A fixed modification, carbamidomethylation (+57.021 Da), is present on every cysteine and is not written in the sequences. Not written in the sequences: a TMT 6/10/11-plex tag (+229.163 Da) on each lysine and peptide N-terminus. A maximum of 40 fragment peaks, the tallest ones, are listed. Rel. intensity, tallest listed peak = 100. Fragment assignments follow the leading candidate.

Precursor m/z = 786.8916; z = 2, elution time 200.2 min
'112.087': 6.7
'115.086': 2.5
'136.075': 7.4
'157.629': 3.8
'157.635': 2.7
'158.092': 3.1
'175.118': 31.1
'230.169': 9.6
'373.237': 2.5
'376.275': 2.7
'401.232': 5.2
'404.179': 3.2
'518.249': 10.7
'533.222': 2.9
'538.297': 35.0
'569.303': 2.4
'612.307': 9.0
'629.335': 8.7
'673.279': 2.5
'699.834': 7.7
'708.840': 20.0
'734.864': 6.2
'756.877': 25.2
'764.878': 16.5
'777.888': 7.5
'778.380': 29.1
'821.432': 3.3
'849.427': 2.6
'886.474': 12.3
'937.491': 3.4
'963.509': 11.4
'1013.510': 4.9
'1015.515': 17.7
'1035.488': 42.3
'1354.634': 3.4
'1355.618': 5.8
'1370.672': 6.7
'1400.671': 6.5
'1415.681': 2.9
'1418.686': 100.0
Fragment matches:
- 1035.488: b8
- 538.297: y4
- 175.118: y1
- 778.380: p-17^2
- 230.169: intact tag
- 777.888: p-18^2
- 136.075: imm Y
- 112.087: imm R-17
- 401.232: b2
- 821.432: a6
- 158.092: y1-17
- 849.427: b6
- 373.237: a2
Assignment: GNPTVEADVYTR with a sodium ion in place of a proton (+21.982 Da) (unlocalised)
Match confidence: unlikely, 25%

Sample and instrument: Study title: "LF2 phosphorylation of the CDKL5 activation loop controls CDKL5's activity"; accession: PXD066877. Sample from Chlamydomonas reinhardtii. The sample: method: TMT 6-plex, Q Exactive Plus. Protease: trypsin. Peptides were fragmented with HCD.